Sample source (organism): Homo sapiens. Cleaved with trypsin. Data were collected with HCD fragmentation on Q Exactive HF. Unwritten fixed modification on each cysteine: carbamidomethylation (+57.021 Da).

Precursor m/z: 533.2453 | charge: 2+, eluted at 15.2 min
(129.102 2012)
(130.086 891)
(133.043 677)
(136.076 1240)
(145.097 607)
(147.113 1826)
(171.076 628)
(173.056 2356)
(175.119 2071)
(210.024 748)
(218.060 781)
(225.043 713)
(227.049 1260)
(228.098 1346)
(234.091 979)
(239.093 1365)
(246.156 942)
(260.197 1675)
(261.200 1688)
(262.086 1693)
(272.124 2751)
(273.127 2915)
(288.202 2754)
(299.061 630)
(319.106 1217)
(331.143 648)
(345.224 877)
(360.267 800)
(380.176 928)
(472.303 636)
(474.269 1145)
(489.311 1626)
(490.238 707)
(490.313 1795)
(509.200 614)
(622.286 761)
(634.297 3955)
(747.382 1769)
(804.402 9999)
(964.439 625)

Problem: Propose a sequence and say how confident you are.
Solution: TCGLCEVAR [high, 99%]

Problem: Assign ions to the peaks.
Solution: 133.043 [immonium C(cam)] | 175.119 [y1] | 218.060 [int(CG)] | 234.091 [a2] | 246.156 [y2] | 262.086 [b2] | 319.106 [b3] | 331.143 [int(CGL)] | 345.224 [y3] | 474.269 [y4] | 634.297 [y5] | 747.382 [y6] | 804.402 [y7] | 964.439 [y8]

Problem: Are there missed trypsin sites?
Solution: It has none.

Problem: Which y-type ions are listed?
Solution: y1, y2, y3, y4, y5, y6, y7 and y8.

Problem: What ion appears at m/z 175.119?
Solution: Peak at m/z 175.119, assigned y1: the last residue (R), charge 1+.